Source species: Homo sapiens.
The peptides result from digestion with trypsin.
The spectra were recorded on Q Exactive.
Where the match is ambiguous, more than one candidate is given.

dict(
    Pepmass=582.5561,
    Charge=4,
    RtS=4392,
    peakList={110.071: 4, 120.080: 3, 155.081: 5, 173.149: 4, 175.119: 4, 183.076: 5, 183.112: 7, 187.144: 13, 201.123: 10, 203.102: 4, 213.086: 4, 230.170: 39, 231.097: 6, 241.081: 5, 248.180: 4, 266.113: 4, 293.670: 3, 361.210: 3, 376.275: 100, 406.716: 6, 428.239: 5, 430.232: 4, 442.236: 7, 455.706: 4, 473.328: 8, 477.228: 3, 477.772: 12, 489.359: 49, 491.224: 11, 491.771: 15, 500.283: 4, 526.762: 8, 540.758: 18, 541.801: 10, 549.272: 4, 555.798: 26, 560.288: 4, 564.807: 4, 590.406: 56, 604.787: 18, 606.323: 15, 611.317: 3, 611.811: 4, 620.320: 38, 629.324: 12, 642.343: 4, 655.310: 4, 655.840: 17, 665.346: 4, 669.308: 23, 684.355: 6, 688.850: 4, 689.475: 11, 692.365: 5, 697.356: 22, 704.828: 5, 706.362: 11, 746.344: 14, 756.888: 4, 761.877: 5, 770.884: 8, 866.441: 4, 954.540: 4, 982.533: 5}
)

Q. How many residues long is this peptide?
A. Peptide length = 16 residues.

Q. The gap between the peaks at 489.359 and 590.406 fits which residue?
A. The distance between the peaks is 101.047, which fits the residue mass of threonine (T), 101.048.

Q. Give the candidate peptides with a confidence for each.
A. (tmt)-MS(ph)RPEAVQEATEVTLK(tmt), probability 99%

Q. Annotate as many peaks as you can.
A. {"y1 +K(tmt)": 376.275, "y2 +L": 489.359, "y3 +T": 590.406, "y4 +V": 689.475, "b1 +(tmt)-M": 361.210, "b5^2+": 455.706, "b6^2+ +A": 491.224, "b7^2+ +V": 540.758, "b8^2+ +Q": 604.787, "b9^2+ +E": 669.308, "b10^2+ +A": 704.828, "b2-98": 430.232, "b3-98^2+": 293.670, "b5-98^2+": 406.716, "b6-98^2+": 442.236, "b7-98": 982.533, "b7-98^2+": 491.771, "b8-98^2+": 555.798, "b9-98^2+": 620.320, "b10-98^2+": 655.840, "b11-98^2+": 706.362, "b11-18^2+": 746.344, "b12-98^2+": 770.884, "internal VT-18": 183.112, "internal VT": 201.123, "internal TE-28": 203.102, "internal TE-18": 213.086, "internal TE": 231.097, "intact tag": 230.170}